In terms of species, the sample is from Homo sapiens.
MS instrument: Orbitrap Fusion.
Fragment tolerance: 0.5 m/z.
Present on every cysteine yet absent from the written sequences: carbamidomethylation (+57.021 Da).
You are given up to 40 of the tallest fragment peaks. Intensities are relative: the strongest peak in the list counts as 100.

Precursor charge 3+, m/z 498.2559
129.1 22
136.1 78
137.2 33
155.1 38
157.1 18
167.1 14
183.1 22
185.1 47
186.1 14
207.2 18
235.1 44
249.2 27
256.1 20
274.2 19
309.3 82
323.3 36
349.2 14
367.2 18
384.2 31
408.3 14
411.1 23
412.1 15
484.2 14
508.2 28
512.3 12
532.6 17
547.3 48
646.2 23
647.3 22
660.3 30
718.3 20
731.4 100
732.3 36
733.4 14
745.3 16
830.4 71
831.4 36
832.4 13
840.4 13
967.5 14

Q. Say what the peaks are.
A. 136.1: imm. Y | 167.1: y(1)-H2O | 183.1: b(2)-NH3 | 185.1: y(1) | 256.1: y(2) | 274.2: y(4)++ | 323.3: y(8)+++ or b(6)-H2O++ | 367.2: y(3)-NH3 | 384.2: y(3) | 408.3: b(8)-H2O++ | 411.1: b(4)-H2O | 484.2: y(8)++ | 508.2: b(5)-H2O | 532.6: y(9)++ | 547.3: y(4) | 660.3: y(5) | 731.4: y(6) | 732.3: y(6) M+1 | 745.3: b(7)-NH3 | 830.4: y(7) | 831.4: y(7) M+1 | 967.5: y(8)

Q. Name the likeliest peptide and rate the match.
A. QADNPHVALYQAR[+10.0083] (almost certain)

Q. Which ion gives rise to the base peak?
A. The m/z 731.4 peak is y(6), meaning the last 6 residues (ALYQAR), charge 1+.